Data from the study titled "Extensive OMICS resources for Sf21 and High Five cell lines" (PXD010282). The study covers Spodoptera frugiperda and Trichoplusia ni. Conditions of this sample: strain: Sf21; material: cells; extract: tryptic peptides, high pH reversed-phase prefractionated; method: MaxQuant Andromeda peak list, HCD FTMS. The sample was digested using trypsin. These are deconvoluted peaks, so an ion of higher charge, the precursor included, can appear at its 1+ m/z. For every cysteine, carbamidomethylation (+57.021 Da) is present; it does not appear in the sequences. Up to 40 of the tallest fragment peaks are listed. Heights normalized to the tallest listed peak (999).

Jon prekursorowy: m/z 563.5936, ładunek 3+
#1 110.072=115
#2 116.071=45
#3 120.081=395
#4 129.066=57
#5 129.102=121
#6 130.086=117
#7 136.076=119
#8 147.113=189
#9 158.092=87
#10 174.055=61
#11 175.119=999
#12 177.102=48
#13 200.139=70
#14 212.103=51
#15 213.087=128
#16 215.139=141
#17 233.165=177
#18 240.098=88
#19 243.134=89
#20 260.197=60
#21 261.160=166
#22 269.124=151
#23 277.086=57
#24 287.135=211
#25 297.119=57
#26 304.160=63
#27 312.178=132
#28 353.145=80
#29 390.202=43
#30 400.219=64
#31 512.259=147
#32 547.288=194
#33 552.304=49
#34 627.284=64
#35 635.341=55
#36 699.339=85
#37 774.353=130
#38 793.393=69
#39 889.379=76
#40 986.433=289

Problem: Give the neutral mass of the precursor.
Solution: 1687.759 Da, i.e. (m/z − 1.00728) × 3.

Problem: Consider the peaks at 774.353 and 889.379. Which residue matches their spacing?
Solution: The observed gap, 115.026, agrees with the residue mass of aspartate (D), 115.027.

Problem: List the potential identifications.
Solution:
* LEQQGFPDFDAEHR (0.99)

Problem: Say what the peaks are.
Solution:
mz,ion
110.07,imm(H)
120.08,imm(F)
158.09,y1-17
175.12,y1
213.09,internal-PD
215.14,a2
243.13,b2
312.18,y2
512.26,y4
627.28,y5
774.35,y6
889.38,y7
986.43,y8

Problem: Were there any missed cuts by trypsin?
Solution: Count: 0.

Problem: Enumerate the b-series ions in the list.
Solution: b2.